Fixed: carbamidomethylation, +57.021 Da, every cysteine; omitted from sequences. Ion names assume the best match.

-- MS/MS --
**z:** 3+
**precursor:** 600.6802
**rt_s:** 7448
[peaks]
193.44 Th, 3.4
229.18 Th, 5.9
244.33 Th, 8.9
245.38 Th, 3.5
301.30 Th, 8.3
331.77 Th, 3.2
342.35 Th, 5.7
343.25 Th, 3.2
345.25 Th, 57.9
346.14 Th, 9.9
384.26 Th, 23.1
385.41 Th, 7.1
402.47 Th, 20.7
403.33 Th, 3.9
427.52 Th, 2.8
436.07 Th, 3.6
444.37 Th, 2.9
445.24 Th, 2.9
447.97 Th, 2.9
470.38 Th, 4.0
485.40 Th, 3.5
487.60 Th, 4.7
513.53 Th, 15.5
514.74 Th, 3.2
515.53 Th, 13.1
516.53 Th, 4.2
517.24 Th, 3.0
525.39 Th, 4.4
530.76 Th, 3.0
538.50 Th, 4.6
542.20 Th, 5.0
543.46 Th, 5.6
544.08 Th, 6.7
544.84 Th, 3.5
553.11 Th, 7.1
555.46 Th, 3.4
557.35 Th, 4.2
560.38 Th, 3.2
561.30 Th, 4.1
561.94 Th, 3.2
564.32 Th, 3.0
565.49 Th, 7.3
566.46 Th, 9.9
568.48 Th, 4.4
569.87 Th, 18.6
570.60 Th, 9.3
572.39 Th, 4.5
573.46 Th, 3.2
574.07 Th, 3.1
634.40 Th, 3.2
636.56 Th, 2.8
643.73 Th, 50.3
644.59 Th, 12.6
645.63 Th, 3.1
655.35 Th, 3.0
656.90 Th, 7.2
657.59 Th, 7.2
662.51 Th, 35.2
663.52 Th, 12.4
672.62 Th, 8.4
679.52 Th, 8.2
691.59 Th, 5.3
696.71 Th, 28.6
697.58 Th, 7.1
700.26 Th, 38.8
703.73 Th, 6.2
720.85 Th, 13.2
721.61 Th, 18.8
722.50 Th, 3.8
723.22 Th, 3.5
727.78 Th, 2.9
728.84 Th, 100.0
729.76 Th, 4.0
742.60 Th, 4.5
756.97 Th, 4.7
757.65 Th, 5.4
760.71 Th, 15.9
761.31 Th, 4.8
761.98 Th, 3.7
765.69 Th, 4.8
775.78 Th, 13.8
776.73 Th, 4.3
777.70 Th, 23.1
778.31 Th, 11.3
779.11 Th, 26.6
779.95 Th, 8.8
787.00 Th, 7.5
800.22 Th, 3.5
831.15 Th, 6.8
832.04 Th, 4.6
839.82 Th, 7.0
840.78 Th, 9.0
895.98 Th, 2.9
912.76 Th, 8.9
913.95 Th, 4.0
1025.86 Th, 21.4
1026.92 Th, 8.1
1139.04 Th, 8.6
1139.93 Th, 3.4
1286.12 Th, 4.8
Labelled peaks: y(2) +PK (244.33); y(3) +T (345.25); y(4) +G (402.47); y(5) +L (515.53); y(6) +F (662.51); y(7) +L (775.78); y(10)++ +SEL (553.11); b(2) +NN (229.18); b(3) +L (342.35); b(4) +Q (470.38); b(6) +LL (696.71); b(8) +SE (912.76); b(9) +L (1025.86); b(9)++ (513.53); b(10) +L (1139.04); b(10)++ (569.87); b(11)++ +F (643.73); b(12)++ +L (700.26); b(13)++ +G (728.84); b(14)++ +T (779.11); y(7)-H2O (757.65); y(14)-H2O++ (777.70); b(5)-H2O (565.49); b(5)-NH3 (566.46); b(6)-NH3 (679.52); y(4) M+1 (403.33); y(5) M+1 (516.53); y(6) M+1 (663.52); b(6) M+1 (697.58); y(7) M+1 (776.73); b(8) M+1 (913.95); b(9) M+1 (1026.92); b(10) M+1 (1139.93)
Best match: NNLQLLSELLFLGTPK (99%)
Cleavages seen: 11 of 15
From protein: Slit homolog 2 protein (SLIT2, A0A8V0Y6V4)
Organism: Gallus gallus
Observed mass: 1799.019 Da
Residues whose order the peaks leave open: S7-E8, P15-K16

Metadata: Derived from Gallus gallus. Sample conditions: strain: Lohmann Tradition laying hens; material: egg vitelline membrane; time: 28 days storage; treatment: storage at 20 °C. The peptides result from digestion with trypsin. Instrument of acquisition: LTQ Orbitrap Velos. Fragment tolerance: 0.5 m/z.